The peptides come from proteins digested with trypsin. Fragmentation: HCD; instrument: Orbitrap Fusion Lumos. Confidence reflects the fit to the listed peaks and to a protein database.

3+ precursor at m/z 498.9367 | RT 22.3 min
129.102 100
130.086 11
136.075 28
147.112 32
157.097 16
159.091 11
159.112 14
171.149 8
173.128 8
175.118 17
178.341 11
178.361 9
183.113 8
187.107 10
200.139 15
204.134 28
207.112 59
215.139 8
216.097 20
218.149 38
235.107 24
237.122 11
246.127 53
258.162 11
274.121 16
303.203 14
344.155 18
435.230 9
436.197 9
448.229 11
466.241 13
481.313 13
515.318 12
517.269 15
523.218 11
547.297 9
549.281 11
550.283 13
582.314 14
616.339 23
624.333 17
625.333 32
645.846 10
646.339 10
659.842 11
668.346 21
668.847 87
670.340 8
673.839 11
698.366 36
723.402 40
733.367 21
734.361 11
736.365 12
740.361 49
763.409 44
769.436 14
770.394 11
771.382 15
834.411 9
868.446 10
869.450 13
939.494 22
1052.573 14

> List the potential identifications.
VSQQIAKPFYDAK
Confidence: 99%

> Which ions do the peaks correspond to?
  129.102 y1-H2O
  130.086 y1-NH3
  136.075 imm(Y)
  147.112 y1
  159.112 a2
  187.107 b2
  200.139 y2-H2O
  218.149 y2
  344.155 internal SQQ
  523.218 internal PFYD
  582.314 y10-NH3 2+
  645.846 y11-H2O 2+
  646.339 y11-NH3 2+
  698.366 y12 2+
  740.361 y6
  868.446 y7
  939.494 y8
  1052.573 y9

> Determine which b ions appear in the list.
b2.

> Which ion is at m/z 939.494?
Ion y8 is the peak at m/z 939.494: the last 8 residues (AKPFYDAK), charge 1+.